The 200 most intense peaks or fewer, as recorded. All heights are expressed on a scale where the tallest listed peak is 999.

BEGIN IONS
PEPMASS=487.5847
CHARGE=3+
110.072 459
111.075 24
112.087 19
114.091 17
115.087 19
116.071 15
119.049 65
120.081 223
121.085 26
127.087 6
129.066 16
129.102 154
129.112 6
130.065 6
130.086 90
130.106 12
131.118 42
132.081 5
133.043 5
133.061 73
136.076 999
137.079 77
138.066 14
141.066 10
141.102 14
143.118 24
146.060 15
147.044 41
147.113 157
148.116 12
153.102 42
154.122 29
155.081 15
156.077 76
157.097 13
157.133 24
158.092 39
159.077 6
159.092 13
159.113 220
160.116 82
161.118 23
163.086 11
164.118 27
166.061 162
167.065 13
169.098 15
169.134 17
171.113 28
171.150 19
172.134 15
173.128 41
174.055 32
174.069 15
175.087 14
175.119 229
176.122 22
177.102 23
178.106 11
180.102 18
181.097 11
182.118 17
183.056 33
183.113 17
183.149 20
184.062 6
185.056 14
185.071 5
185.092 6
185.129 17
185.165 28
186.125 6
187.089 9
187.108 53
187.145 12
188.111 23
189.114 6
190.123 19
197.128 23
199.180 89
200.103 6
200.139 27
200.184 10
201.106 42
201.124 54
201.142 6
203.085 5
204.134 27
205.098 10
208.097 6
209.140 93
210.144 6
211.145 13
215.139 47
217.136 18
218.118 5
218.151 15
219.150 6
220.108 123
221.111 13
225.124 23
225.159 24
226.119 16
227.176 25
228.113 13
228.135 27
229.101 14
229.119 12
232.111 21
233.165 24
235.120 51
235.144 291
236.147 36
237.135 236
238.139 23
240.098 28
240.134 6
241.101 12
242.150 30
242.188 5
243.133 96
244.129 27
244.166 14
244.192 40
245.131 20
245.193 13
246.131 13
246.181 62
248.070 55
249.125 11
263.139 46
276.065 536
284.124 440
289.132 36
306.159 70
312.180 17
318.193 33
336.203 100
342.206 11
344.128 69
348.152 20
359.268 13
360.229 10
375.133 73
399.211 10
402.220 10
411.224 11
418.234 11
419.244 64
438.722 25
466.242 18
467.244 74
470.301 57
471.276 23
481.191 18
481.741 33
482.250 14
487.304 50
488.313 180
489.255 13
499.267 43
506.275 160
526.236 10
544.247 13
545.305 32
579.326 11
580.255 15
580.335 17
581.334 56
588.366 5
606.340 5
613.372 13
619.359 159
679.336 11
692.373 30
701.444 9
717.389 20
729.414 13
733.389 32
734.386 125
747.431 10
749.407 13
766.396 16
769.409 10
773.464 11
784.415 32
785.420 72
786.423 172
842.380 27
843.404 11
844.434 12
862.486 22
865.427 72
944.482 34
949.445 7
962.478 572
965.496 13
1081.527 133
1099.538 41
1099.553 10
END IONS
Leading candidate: YVVHPMDLSLMR, very strong, 99%
Modified residues: none | Formula: C65H105N17O17S2 | Calculated mass: 1459.7316 Da | Intensity explained: 45% | Observed mass: 1459.732 Da | Order not shown by the fragments: Y1-V2
Fragment annotation: {"175.119": "y_1", "306.159": "y_2", "419.244": "y_3", "506.275": "y_4", "619.359": "y_5", "734.386": "y_6", "865.427": "y_7", "962.478": "y_8", "481.741": "y_8 2+", "1099.538": "y_9", "263.139": "b_2", "499.267": "b_4", "842.380": "b_7", "158.092": "y_1-NH3", "289.132": "y_2-NH3", "402.220": "y_3-NH3", "1081.527": "y_9-H2O", "235.144": "a_2", "173.128": "internal-LS-CO", "183.113": "internal-LS-H2O", "201.106": "internal-PM-CO", "201.124": "internal-LS", "209.140": "internal-VH-CO", "217.136": "internal-LM-CO", "229.101": "internal-PM", "229.119": "internal-DL", "235.120": "internal-HP", "237.135": "internal-VH", "245.131": "internal-LM", "336.203": "internal-VVH", "344.128": "internal-PMD", "544.247": "internal-PMDLS", "110.072": "H immonium", "112.087": "R-NH3 immonium", "129.112": "R immonium", "136.076": "Y immonium", "111.075": "H immonium isotope", "137.079": "Y immonium isotope", "176.122": "y_1 isotope", "210.144": "internal-VH-CO isotope", "236.147": "a_2 isotope", "238.139": "internal-VH isotope"}

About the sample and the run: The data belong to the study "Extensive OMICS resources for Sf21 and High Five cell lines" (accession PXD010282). The study's record names Spodoptera frugiperda and Trichoplusia ni. Digestion was done with trypsin. Note that fragments of known charge are reported as if singly charged.